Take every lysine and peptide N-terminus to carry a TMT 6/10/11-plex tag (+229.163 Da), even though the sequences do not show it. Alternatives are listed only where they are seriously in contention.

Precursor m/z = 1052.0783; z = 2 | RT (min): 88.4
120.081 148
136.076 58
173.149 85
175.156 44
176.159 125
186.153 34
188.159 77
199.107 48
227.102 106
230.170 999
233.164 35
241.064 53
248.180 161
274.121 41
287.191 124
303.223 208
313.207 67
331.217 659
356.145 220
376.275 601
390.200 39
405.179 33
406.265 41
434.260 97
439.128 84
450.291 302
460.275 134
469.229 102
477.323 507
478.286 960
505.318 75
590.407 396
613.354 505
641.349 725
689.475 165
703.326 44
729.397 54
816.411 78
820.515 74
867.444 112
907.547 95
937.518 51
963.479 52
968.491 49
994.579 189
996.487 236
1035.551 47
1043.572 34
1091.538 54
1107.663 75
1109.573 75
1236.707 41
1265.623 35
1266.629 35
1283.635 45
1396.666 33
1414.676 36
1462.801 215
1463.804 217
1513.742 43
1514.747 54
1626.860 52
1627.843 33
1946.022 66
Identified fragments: 376.275 y_1 +K; 477.323 y_2 +T; 590.407 y_3 +L; 689.475 y_4 +V; 820.515 y_5 +M; 907.547 y_6 +S; 994.579 y_7 +S; 1107.663 y_8 +I; 1236.707 y_9 +E; 1462.801 y_11 +PE; 331.217 b_1 +T; 478.286 b_2 +F; 641.349 b_3 +Y; 867.444 b_5 +PE; 996.487 b_6 +E; 1109.573 b_7 +I; 1283.635 b_9 +SS; 1414.676 b_10 +M; 1513.742 b_11 +V; 460.275 b_2-H2O; 1265.623 b_9-H2O; 1396.666 b_10-H2O; 303.223 a_1; 450.291 a_2; 613.354 a_3; 968.491 a_6; 199.107 internal PE-CO; 227.102 internal PE; 356.145 internal PEE; 405.179 internal SSMV; 469.229 internal PEEI; 120.081 F immonium; 136.076 Y immonium; 230.170 cleaved tag; 1266.629 b_9-H2O iso1; 1463.804 y_11 iso1; 1514.747 b_11 iso1
Assignment: TFYPEEISSMVLTK (0.99)
Chemical formula: C91[13C]8H157N17[15N]2O28S; Matched intensity: 83%; Residues the ladder does not order: P4-E5

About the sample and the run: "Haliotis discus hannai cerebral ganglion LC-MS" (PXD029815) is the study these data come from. The biological source of the sample is Haliotis discus hannai. The sample: run type: fraction series; material: cerebral ganglion; time of day: 00:00 (group D) and 12:00 (group L) mixed in TMT set. For digestion, trypsin was used. Fragment spectra were generated by HCD and measured on LTQ FT.